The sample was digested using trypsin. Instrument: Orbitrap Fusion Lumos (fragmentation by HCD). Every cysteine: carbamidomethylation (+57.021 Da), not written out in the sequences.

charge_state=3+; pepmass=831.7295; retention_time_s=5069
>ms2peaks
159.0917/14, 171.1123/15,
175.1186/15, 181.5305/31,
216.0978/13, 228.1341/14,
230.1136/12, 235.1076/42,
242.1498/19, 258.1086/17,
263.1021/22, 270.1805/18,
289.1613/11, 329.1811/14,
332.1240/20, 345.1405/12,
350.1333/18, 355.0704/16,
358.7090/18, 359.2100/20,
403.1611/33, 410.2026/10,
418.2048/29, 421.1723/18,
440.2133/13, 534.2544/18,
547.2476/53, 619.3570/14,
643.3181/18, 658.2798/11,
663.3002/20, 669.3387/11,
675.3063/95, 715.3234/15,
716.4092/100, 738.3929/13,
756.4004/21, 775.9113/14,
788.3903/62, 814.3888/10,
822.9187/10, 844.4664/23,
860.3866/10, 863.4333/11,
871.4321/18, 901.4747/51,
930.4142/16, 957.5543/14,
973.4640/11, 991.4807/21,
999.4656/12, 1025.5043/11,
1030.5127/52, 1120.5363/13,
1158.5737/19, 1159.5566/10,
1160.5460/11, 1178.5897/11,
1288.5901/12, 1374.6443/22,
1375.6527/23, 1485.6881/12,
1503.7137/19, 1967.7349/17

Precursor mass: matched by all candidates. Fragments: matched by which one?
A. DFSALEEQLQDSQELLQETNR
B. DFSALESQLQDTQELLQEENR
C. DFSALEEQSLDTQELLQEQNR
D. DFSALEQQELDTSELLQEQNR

Candidate B.

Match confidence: 0.99
Peak assignments: 175.1186 (y1), 216.0978 (internal SQ), 230.1136 (internal TQ), 235.1076 (a2), 242.1498 (internal QL), 258.1086 (internal QE), 263.1021 (b2), 289.1613 (y2), 329.1811 (internal SQL), 332.1240 (b3-H2O), 345.1405 (internal ESQ), 350.1333 (b3), 403.1611 (b4-H2O), 418.2048 (y3), 421.1723 (b4), 534.2544 (b5), 547.2476 (y4), 658.2798 (y5-NH3), 663.3002 (b6), 675.3063 (y5), 788.3903 (y6), 860.3866 (b8-H2O), 863.4333 (y14-H2O++), 901.4747 (y7), 973.4640 (b9-H2O), 991.4807 (b9), 1030.5127 (y8), 1158.5737 (y9), 1374.6443 (y11), 1375.6527 (y11 iso1), 1485.6881 (y12-NH3)